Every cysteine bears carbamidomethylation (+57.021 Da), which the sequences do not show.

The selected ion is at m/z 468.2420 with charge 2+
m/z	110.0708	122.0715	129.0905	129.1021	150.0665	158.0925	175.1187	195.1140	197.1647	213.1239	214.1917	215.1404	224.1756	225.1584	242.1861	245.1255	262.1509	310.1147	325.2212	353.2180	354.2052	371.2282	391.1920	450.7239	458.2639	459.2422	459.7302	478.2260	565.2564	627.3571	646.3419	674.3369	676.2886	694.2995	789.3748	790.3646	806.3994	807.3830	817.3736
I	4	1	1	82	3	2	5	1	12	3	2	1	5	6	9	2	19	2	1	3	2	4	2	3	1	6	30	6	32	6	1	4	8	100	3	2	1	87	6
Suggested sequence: KLESSESR [confident]
Molecular formula: C37H66N12O16
Monoisotopic mass: 934.4720 Da
Error: -2.7 ppm
Intensity explained: 73%
Backbone bonds with an ion: 7 of 7
Order not fixed by the main ion series: none
Identified fragments:
mz,ion
694.2995,y6
807.3830,y7
565.2564,y5
459.7302,p-NH3(2+)
262.1509,y2
242.1861,b2
676.2886,y6-H2O
478.2260,y4
459.2422,p-H2O(2+)
225.1584,b2-NH3
175.1187,y1
224.1756,b2-H2O
674.3369,b6
371.2282,b3
353.2180,b3-H2O
789.3748,y7-H2O
354.2052,b3-NH3
790.3646,y7-NH3
245.1255,y2-NH3
391.1920,y3
214.1917,a2
158.0925,y1-NH3
458.2639,b4
646.3419,a6

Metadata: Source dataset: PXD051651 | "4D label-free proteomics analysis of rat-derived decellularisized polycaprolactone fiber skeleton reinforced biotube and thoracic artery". The sample is from Rattus norvegicus. Sample details: material: decellularized polycaprolactone fiber reinforced biotube. Protease used: trypsin. Fragmentation: HCD; instrument: Orbitrap Fusion.